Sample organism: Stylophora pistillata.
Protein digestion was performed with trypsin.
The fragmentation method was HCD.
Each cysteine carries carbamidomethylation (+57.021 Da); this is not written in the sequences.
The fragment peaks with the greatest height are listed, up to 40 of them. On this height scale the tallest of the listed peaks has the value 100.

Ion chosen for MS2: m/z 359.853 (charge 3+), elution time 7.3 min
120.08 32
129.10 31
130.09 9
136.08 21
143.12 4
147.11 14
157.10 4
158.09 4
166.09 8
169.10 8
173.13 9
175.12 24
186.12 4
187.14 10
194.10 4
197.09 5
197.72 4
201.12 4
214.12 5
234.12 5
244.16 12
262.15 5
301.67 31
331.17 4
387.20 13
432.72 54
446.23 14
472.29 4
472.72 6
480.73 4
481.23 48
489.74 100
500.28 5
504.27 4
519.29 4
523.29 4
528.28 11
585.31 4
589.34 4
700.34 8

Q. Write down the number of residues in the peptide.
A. 9 residues.

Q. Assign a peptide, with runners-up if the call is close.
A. VNFDRPSSR
Confidence in the match: very strong
Alternatives: none

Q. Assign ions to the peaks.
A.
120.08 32 imm F
129.10 31 ?
130.09 9 ?
136.08 21 ?
143.12 4 ?
147.11 14 ?
157.10 4 ?
158.09 4 y1-NH3
166.09 8 ?
169.10 8 ?
173.13 9 ?
175.12 24 y1
186.12 4 a2
187.14 10 ?
194.10 4 ?
197.09 5 b2-NH3
197.72 4 ?
201.12 4 ?
214.12 5 b2
234.12 5 ?
244.16 12 ?
262.15 5 y2
301.67 31 y5²⁺
331.17 4 y3-H2O
387.20 13 ?
432.72 54 y7²⁺
446.23 14 y4
472.29 4 ?
472.72 6 ?
480.73 4 y8-H2O²⁺
481.23 48 y8-NH3²⁺
489.74 100 y8²⁺
500.28 5 ?
504.27 4 ?
519.29 4 ?
523.29 4 ?
528.28 11 ?
585.31 4 y5-NH3
589.34 4 ?
700.34 8 y6-NH3

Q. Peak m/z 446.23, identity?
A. m/z 446.23 corresponds to y4, i.e. the last 4 residues (PSSR), charge 1+.

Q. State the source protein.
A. Syntaxin-12 (STX12, A0A2B4RMH5), residues 20 to 28.

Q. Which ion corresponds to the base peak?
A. Ion: y8²⁺. m/z: 489.74. Corresponds to the last 8 residues (NFDRPSSR), charge 2+.

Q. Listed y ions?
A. y1, y2, y4, y5, y7 and y8.